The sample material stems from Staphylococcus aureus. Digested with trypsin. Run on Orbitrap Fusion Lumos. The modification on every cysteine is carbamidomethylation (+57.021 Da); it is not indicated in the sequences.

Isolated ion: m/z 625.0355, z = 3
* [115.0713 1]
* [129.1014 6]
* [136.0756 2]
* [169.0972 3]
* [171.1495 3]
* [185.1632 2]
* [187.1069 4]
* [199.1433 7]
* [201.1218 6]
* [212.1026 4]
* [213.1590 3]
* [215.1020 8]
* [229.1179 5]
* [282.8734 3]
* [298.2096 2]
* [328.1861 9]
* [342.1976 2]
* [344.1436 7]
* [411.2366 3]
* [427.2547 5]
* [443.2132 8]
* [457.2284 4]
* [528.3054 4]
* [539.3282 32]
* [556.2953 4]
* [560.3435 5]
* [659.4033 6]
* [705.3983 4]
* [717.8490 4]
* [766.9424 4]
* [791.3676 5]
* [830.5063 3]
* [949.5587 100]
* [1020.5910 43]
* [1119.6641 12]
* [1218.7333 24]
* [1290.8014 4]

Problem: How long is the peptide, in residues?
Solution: The peptide is 18 residues long.

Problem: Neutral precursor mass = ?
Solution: 1872.085 Da = 3 × (m/z − 1.00728).

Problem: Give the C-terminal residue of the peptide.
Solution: R, arginine.

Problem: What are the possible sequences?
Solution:
1) VDLDLVVVAPNAKPPVAR (firm, 99%)

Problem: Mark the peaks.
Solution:
949.5587,y9
1020.5910,y10
539.3282,y5
1218.7333,y12
1119.6641,y11
328.1861,b3
443.2132,b4
215.1020,b2
344.1436,int. DLD
199.1433,int. VV
659.4033,y13++
201.1218,int. DL-CO
229.1179,int. DL
427.2547,int. DLVV
556.2953,b5
187.1069,a2
457.2284,int. DLDL
212.1026,int. PN
528.3054,a5
411.2366,int. PNAK
213.1590,int. LV
169.0972,int. AP
171.1495,int. VV-CO
185.1632,int. LV-CO
298.2096,int. VVV

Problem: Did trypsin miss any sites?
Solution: None.

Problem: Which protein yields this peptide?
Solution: Translation initiation factor IF-3 (infC, P65139), residues 45 to 62.

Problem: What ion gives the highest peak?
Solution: m/z 949.5587 is identified as y9, representing the last 9 residues (PNAKPPVAR), charge 1+.